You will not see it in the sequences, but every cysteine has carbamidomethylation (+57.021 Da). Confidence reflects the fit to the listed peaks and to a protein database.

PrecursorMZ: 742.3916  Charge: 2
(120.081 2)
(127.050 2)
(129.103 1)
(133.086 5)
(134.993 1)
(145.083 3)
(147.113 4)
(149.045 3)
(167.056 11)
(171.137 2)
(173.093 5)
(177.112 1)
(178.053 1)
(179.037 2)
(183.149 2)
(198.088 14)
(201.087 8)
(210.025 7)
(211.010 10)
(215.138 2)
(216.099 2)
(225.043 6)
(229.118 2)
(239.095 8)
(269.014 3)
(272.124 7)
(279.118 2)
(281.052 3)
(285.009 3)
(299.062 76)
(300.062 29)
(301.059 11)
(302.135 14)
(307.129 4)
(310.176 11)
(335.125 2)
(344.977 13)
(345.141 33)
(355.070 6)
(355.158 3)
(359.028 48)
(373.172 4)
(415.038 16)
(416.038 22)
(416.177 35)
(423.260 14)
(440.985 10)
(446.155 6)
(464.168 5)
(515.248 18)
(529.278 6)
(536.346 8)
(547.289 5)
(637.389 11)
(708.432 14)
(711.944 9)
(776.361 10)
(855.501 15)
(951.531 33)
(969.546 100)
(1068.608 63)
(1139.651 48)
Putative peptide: (+43.01)-TAEAVNFATLLYK - 90%
PTMs: carbamylation on the N-terminus; Theoretical neutral mass: 1482.7718 Da; Mass error: -2.2 ppm; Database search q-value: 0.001; From protein: Ankyrin-1 (ANK1, P16157); Neutral mass: 1482.769 Da; Order taken from the database: T1-A2
Labelled peaks: y8 = 969.546; y9 = 1068.608; y10 = 1139.651; b4 = 416.177; y8-H2O = 951.531; b3 = 345.141; b5 = 515.248; y7 = 855.501; y6 = 708.432; b2-H2O = 198.088; y3 = 423.260; y5 = 637.389; y2 = 310.176; b7 = 776.361; int(AE) = 201.087; y4 = 536.346; int(AEA) = 272.124; int(AT) = 173.093; y1 = 147.113; imm(F) = 120.081; b2 = 216.099; int(TL) = 215.138; y1-H2O = 129.103

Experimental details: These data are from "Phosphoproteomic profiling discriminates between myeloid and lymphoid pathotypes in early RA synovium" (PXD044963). Organism: Homo sapiens. Sample details: material: synovial tissue biopsy; clinical group: rheumatoid arthritis, lymphoid pathotype; treatment: none (treatment-naive); extract: total proteome. Proteolysis was carried out with trypsin. The data come from Q Exactive.